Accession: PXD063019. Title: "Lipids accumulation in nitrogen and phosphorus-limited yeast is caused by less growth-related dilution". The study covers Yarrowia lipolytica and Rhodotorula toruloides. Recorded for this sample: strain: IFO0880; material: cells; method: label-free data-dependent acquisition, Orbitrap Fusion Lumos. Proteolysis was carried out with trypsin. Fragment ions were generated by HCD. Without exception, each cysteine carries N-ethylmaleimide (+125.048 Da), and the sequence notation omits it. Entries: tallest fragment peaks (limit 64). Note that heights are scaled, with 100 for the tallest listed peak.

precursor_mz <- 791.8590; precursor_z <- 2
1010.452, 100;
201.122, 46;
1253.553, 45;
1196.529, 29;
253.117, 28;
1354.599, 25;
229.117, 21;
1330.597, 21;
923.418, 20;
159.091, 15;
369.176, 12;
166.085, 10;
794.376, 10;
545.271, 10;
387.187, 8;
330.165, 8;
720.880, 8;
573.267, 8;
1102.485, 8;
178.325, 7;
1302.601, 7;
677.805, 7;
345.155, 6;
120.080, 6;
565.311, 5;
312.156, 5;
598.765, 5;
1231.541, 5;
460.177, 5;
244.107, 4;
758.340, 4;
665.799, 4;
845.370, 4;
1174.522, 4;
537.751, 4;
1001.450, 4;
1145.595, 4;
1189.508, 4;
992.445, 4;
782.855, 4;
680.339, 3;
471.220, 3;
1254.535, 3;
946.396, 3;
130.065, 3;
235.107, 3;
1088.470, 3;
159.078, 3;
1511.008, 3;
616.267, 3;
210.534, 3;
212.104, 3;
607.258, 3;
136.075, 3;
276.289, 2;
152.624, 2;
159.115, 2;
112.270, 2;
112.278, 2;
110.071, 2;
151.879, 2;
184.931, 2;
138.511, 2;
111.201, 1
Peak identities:
- y1 +F, 166.085
- y2 +S, 253.117
- y5 +RGV, 565.311
- y6 +D, 680.339
- y7 +N, 794.376
- y8 +E, 923.418
- y9 +S, 1010.452
- y10 +W, 1196.529
- y10²⁺, 598.765
- y11 +G, 1253.553
- y12 +T, 1354.599
- y12²⁺, 677.805
- b2 +DI, 229.117
- b3 +T, 330.165
- b4 +G, 387.187
- b5 +W, 573.267
- b10, 1174.522
- b11 +G, 1231.541
- b11²⁺, 616.267
- b12 +V, 1330.597
- b12²⁺, 665.799
- y2-H2O, 235.107
- y9-H2O, 992.445
- b3-H2O, 312.156
- b4-H2O, 369.176
- b11-H2O²⁺, 607.258
- a2, 201.122
- a5, 545.271
- a12, 1302.601
- precursor-H2O²⁺, 782.855
- internal TG, 159.078
- internal GW, 244.107
- internal TGW, 345.155
- immonium F, 120.080
- immonium W, 159.091
Proposed peptide: DITGWSENDRGVSF
Assignment confidence: 99%
Competing matches: none
Precursor mass error: -1.6 ppm
Share of listed intensity explained: 84%
Backbone bonds with an ion: 12 of 13
Termini: one end was not made by the enzyme
Residues the ladder does not order: D1-I2